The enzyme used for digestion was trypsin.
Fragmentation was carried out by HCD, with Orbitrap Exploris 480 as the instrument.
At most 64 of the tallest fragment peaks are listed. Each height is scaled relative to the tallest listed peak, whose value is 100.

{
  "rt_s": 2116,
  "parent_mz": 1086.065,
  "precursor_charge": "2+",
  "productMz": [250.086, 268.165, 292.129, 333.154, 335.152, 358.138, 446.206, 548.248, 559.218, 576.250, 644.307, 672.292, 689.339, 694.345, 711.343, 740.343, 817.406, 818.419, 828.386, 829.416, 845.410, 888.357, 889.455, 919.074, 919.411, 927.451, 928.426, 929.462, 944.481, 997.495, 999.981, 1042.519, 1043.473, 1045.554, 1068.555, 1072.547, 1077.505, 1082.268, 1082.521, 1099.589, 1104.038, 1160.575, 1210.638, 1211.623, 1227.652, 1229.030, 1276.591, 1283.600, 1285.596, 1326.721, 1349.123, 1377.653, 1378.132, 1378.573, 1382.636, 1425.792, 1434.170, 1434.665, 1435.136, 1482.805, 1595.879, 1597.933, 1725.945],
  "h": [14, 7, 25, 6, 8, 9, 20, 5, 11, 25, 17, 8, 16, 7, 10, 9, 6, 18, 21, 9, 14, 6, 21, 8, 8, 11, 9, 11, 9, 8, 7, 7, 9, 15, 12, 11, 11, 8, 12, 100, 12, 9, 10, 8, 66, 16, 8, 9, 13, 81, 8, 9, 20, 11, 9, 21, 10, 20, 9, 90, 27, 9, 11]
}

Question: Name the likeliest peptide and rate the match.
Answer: FANNEIGVVQPIAEIGALC(cam)R
Est. probability: 0.99
Alternative assignments: -

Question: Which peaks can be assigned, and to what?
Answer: 335.152 y2 | 818.419 y7 | 889.455 y8 | 1099.589 y10 | 1227.652 y11 | 1326.721 y12 | 1425.792 y13 | 1482.805 y14 | 1595.879 y15 | 333.154 b3 | 576.250 b5 | 689.339 b6 | 845.410 b8 | 944.481 b9 | 1072.547 b10 | 1210.638 y11-NH3 | 559.218 b5-NH3 | 672.292 b6-NH3 | 828.386 b8-NH3 | 927.451 b9-NH3 | 548.248 a5 | 358.138 int(NNE)

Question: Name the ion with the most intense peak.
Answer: The peak at m/z 1099.589 comes from y10, that is, the last 10 residues (PIAEIGALCR), charge 1+.

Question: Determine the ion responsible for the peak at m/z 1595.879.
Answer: At m/z 1595.879 the ion is y15, which denotes the last 15 residues (IGVVQPIAEIGALCR), charge 1+.

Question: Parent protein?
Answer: Cysteine desulfurase IscS (iscS, Q1D2G6), residues 205 to 224.